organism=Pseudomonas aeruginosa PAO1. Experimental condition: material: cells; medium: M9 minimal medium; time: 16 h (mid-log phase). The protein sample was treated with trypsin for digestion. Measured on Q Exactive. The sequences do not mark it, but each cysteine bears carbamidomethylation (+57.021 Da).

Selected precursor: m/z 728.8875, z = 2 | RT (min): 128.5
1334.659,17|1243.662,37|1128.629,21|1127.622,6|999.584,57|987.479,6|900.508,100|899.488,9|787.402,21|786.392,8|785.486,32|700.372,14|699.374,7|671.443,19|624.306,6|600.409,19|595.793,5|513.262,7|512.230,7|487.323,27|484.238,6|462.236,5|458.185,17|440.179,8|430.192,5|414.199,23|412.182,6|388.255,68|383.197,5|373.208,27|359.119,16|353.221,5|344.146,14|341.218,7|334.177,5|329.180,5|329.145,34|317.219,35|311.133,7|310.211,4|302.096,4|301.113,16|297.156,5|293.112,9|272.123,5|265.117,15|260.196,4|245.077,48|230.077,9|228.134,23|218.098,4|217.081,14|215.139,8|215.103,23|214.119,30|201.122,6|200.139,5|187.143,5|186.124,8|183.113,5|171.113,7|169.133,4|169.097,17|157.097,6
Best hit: GGVDEVDNALVAGIK (confidence 99%)
Mods: none
Elemental formula: C62H105N17O23
Backbone bonds with an ion: 12 of 14
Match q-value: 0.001
Precursor neutral mass: 1455.760 Da
Cleavage: one end was not made by the enzyme
Ion assignments:
y2	260.196
y3	317.219
y4	388.255
y5	487.323
y6	600.409
y7	671.443
y8	785.486
y9	900.508
y10	999.584
y11	1128.629
y12	1243.662
y14++	700.372
b3	214.119
b4	329.145
b5	458.185
b4-H2O	311.133
b5-H2O	440.179
a3	186.124
a5	430.192
int(GV)	157.097
int(VA)	171.113
int(VD)	215.103
int(DE-CO)	217.081
int(VAG)	228.134
int(DN)	230.077
int(DE)	245.077
int(GVD)	272.123
int(DNA)	301.113
int(LVAG)	341.218
int(VDE)	344.146
int(DNAL)	414.199